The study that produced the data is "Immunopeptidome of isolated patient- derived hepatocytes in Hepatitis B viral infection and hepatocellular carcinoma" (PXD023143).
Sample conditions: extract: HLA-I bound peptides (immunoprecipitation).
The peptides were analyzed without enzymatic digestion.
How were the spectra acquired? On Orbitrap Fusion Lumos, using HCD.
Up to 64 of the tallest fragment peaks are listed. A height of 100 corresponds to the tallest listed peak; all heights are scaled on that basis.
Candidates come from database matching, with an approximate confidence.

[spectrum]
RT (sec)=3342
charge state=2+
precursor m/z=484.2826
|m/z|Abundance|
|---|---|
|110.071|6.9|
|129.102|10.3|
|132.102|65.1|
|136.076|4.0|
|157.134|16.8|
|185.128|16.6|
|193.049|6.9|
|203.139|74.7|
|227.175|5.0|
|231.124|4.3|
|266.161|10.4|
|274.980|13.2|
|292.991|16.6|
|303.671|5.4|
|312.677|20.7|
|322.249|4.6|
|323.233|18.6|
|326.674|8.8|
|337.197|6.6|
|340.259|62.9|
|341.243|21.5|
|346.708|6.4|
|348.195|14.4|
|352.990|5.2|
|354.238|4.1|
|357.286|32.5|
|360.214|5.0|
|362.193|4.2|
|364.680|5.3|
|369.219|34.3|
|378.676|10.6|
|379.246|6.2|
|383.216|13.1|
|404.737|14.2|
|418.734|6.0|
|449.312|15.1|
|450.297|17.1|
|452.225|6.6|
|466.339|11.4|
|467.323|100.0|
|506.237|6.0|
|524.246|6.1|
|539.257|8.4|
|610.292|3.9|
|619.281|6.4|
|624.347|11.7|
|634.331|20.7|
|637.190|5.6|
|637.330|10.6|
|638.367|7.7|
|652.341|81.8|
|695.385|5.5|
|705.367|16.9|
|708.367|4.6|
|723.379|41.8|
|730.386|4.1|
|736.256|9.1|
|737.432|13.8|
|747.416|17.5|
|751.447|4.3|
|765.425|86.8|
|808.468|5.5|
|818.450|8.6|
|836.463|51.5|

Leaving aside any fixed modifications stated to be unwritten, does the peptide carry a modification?
No modification to report.

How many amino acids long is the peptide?
Length: 9 residues.

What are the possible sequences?
1. KHADSILAL [high]

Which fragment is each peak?
110.071 immonium H, 132.102 y1, 185.128 y2-18, 203.139 y2, 227.175 internal-IL, 266.161 b2, 326.674 b6^2, 337.197 b3, 383.216 b7^2, 418.734 b8^2, 452.225 b4, 539.257 b5, 624.347 a6, 634.331 b6-18, 652.341 b6, 737.432 a7, 747.416 b7-18, 765.425 b7, 808.468 a8, 818.450 b8-18, 836.463 b8

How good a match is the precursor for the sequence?
The m/z should be 484.2822 in theory, so the error is +0.8 ppm.

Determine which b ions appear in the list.
b2, b3, b4, b5, b6, b7 and b8.